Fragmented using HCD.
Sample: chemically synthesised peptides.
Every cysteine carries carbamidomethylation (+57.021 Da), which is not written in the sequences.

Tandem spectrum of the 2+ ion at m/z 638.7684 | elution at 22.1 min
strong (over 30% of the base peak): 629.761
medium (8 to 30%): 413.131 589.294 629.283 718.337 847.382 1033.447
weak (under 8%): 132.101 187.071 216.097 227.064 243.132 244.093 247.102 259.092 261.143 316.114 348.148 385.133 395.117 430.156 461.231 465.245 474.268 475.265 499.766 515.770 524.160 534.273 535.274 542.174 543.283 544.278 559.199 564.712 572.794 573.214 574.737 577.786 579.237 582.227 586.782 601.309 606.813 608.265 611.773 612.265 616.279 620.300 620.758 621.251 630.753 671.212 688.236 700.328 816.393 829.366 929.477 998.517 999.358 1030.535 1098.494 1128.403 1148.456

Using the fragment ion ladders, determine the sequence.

Precursor m/z 638.7684, charge 2+, neutral mass 1275.522 Da.

With water plus a proton (19.018) as the starting point, the y ladder from the C-terminus reads:
y1 132.101: +113.083 = L/I
y2 261.143: +129.042 = E
y4 474.268: +213.125 = possibly G + R, or N + V
y5 589.294: +115.026 = D
y6 718.337: +129.043 = E
y7 847.382: +129.045 = E
y 1033.447: +186.065 = possibly W, or A + D, or E + G
y 1148.456: +115.009 = D
Last y -> MH+ (whole peptide): 128.07 = Q

b series, read from the N-terminus, beginning at a proton (1.007):
b2 244.093: +243.086 = possibly D + Q, or E + N, or G + W
b 430.156: +186.063 = possibly W, or A + D, or E + G
b 559.199: +129.043 = E
b 688.236: +129.037 = E

Putting the steps together: QD<186.063>EED<213.125>EL. This is not a full sequence. Each L may be isoleucine.

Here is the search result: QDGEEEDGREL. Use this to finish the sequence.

GE accounts for the 186.063 gap (calc. 186.064).
GR accounts for the 213.125 gap (calc. 213.123).
The peptide's calculated mass is 1275.522 Da.

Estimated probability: 0.99
What each peak is:
132.101 → y1+
187.071 → internal-GE
216.097 → a2+
227.064 → b2-NH3+
243.132 → y2-H2O+
244.093 → b2+
259.092 → internal-EE
261.143 → y2+
316.114 → internal-GEE
413.131 → b4-NH3+
430.156 → b4+
474.268 → y4+
542.174 → b5-NH3+
559.199 → b5+
564.712 → b10-NH3++
573.214 → b10++
574.737 → y10++
589.294 → y5+
629.761 → prec-H2O++
671.212 → b6-NH3+
688.236 → b6+
700.328 → y6-H2O+
718.337 → y6+
829.366 → y7-H2O+
847.382 → y7+
999.358 → b9-NH3+
1033.447 → y9+
1128.403 → b10-NH3+
1148.456 → y10+